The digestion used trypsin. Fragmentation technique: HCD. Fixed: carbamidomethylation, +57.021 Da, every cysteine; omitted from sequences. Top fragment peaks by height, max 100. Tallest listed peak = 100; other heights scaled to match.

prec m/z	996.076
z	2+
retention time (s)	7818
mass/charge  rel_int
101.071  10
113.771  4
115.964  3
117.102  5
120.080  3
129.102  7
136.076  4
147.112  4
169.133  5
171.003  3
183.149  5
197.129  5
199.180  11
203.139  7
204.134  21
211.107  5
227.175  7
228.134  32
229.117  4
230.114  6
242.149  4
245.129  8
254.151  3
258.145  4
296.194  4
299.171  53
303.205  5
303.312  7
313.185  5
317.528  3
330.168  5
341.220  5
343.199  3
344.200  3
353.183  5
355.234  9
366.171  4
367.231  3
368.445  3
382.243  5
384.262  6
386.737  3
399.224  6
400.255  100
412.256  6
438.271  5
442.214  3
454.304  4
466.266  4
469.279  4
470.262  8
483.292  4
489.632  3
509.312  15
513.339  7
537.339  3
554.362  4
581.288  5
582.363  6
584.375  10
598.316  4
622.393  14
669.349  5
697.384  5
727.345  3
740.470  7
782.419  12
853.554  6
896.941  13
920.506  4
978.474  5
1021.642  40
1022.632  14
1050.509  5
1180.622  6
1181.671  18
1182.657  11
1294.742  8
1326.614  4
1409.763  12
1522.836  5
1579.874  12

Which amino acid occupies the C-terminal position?
Lysine, K.

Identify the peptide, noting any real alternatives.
{"VQALGLDLCPALGVAIPVGK": "confident"}

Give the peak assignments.
400.255 -> y_4, 299.171 -> b_3, 1021.642 -> y_11, 228.134 -> b_2, 204.134 -> y_2, 1181.671 -> y_12, 509.312 -> int PALGVA, 1579.874 -> y_16, 1409.763 -> y_14, 584.375 -> y_6, 101.071 -> Imm-Q, 355.234 -> int ALGL, 1294.742 -> y_13, 129.102 -> y_1-H2O, 513.339 -> y_5, 740.470 -> y_8, 412.256 -> b_4, 582.363 -> b_6, 853.554 -> y_9, 384.262 -> a_4, 399.224 -> int LGLD, 438.271 -> int PALGV, 697.384 -> b_7, 341.220 -> int ALGV, 382.243 -> y_4-H2O, 303.205 -> y_3, 169.133 -> int PV-CO, 313.185 -> int QAL, 1050.509 -> b_10-NH3, 211.107 -> b_2-NH3, 197.129 -> int PV, 554.362 -> a_6, 469.279 -> b_5, 242.149 -> int ALG, 229.117 -> int LD, 147.112 -> y_1, 367.231 -> int IPVG, 442.214 -> int LCPA, 254.151 -> int PVG

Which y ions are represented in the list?
y1, y2, y3, y4, y5, y6, y8, y9, y11, y12, y13, y14 and y16.

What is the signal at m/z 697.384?
m/z 697.384 is due to b_7, that is, the first 7 residues (VQALGLD), charge 1+.

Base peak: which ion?
Identity of m/z 400.255: y_4 - the last 4 residues (PVGK), charge 1+.

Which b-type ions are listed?
b2, b3, b4, b5, b6 and b7.